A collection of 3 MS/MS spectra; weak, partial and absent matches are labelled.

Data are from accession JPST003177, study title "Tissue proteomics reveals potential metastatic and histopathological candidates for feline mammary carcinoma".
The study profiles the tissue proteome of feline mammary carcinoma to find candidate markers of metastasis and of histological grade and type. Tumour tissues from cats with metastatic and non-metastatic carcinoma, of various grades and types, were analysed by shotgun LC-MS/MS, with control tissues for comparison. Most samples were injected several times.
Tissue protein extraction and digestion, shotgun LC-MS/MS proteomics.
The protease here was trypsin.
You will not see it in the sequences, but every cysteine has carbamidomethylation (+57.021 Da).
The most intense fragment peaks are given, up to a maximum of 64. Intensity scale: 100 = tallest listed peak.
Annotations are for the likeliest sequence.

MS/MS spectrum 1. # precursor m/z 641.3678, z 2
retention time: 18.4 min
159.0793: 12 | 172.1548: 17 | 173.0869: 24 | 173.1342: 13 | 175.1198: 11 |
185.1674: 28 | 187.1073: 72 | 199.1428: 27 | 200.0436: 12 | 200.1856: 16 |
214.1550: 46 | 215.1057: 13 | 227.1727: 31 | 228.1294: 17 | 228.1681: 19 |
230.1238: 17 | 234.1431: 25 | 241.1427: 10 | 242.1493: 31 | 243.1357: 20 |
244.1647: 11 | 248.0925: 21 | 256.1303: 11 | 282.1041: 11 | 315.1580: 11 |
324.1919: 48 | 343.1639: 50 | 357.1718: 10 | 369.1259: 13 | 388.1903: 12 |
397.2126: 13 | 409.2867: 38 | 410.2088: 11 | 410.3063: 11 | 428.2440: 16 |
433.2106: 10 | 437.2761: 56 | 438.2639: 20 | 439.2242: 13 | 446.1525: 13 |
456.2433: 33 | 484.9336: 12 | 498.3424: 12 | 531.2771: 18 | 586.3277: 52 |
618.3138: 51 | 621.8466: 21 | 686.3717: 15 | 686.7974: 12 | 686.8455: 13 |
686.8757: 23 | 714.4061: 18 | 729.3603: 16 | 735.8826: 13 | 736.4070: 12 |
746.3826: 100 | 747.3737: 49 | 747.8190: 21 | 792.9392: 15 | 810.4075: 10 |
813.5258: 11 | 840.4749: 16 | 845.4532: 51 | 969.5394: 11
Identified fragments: {"175.1198": "y1+", "618.3138": "y6+", "746.3826": "y7+", "845.4532": "y8+", "324.1919": "b3+", "437.2761": "b4+", "729.3603": "y7-NH3+"}
Leading candidate: (pyro)-QVLLVQSGAEVR - 90%
Formula: C56H96N16O18; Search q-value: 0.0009; Residues whose order the peaks leave open: Q1-L3, S7-V11

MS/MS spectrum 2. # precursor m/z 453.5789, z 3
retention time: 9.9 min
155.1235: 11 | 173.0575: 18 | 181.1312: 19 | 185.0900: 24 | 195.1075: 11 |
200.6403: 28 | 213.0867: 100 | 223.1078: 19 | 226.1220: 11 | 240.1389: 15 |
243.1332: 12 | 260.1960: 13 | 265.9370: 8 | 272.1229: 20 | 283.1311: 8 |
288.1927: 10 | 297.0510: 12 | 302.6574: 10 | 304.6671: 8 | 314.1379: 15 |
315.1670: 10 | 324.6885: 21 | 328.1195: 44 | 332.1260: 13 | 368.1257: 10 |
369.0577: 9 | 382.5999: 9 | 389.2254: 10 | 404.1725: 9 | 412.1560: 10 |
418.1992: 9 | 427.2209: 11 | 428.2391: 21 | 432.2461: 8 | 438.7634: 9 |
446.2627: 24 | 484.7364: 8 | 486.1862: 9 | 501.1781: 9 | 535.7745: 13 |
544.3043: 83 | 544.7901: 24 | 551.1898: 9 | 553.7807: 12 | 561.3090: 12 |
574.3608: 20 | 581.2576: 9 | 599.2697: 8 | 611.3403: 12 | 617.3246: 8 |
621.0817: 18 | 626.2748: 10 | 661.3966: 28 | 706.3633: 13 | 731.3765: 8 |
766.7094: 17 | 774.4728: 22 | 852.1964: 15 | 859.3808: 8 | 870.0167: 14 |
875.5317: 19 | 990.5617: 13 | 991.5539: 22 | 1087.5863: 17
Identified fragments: {"260.1960": "y2+", "446.2627": "y4+", "574.3608": "y5+", "661.3966": "y6+", "774.4728": "y7+", "875.5317": "y8+", "990.5617": "y9+", "1087.5863": "y10+", "544.3043": "y10++", "272.1229": "b3+", "314.1379": "PDT internal", "315.1670": "KGE internal", "427.2209": "PDTL internal"}
Leading candidate: VGDPDTLSKGELK - 99%
Formula: C58H99N15O22; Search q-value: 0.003; Residues whose order the peaks leave open: V1-D3, G10-E11, L12-K13

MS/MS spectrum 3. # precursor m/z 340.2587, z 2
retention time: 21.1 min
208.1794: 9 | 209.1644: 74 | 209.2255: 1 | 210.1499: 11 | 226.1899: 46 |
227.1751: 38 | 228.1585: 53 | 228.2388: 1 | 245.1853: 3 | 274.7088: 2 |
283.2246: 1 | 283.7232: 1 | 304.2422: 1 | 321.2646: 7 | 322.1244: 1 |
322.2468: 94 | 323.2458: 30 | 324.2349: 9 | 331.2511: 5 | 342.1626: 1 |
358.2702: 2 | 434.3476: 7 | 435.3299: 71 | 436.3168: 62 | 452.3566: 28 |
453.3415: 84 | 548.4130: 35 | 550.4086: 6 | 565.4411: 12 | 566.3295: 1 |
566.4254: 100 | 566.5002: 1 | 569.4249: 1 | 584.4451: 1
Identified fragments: -
Leading candidate: no peptide assigned